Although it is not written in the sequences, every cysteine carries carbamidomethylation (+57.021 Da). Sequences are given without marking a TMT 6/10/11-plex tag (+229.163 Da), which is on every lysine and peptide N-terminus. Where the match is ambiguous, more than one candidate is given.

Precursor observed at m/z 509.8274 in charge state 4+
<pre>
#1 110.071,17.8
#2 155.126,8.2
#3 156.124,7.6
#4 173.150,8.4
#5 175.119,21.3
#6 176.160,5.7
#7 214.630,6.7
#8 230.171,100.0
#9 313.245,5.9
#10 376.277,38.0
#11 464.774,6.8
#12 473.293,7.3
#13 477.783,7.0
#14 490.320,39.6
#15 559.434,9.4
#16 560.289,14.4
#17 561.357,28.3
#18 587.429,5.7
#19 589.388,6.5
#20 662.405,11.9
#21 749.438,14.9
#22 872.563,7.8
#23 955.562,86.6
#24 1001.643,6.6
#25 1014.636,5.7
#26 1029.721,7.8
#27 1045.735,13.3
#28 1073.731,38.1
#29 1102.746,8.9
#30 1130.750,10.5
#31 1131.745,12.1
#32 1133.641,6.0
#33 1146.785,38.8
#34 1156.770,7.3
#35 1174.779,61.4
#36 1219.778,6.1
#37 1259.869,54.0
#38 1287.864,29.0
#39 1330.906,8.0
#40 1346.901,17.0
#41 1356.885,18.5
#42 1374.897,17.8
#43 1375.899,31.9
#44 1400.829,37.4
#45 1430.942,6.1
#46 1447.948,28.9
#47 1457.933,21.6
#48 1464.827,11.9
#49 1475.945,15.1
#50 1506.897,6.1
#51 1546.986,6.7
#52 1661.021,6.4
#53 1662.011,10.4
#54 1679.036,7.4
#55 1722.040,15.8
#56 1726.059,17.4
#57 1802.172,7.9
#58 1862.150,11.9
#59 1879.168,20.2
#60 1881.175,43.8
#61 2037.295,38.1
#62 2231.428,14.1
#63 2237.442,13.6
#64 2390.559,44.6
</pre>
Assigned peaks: y(1) +K 376.277, y(2) +N 490.320, y(3) +A 561.357, y(4) +T 662.405, y(5) +S 749.438, b(1) +K 587.429, b(3) +KE 1073.731, b(4) +T 1174.779, b(5) +I 1287.864, b(6) +S 1374.897, b(7) +T 1475.945, b(8) +A 1546.986, b(9) +N 1661.021, y(2)-NH3 473.293, b(4)-H2O 1156.770, b(6)-H2O 1356.885, b(7)-H2O 1457.933, a(1) 559.434, a(3) 1045.735, a(4) 1146.785, a(5) 1259.869, a(6) 1346.901, a(7) 1447.948, intact tag 230.171, b(9) iso1 1662.011
Top hit: KKETISTANK
Confidence: 0.99
Lower-ranked matches: none found
Modifications: only the fixed ones
Elemental formula: C79[13C]16H166N18[15N]4O25
Monoisotopic mass: 2035.2813 Da
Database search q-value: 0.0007
Protein match: Kinetochore protein Spc25 (SPC25, Q9HBM1)
Precursor neutral mass: 2035.280 Da

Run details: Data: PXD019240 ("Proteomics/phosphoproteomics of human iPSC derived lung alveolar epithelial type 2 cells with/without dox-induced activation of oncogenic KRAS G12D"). Organism of origin: Homo sapiens. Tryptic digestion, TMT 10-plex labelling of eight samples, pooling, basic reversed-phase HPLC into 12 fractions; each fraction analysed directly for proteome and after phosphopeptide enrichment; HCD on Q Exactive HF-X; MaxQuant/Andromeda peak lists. Experimental condition: strain: iPSC line with NKX2-1 GFP and SFTPC tdTomato reporters; material: iPSC-derived alveolar epithelial type 2 cells; genotype: doxycycline-inducible KRAS G12D in AAVS1; extract: whole proteome; tmt mix: doxycycline vs vehicle. Protein cleavage by trypsin. Measured on Q Exactive HF-X. The software merged each recognised isotope cluster into one peak at charge 1.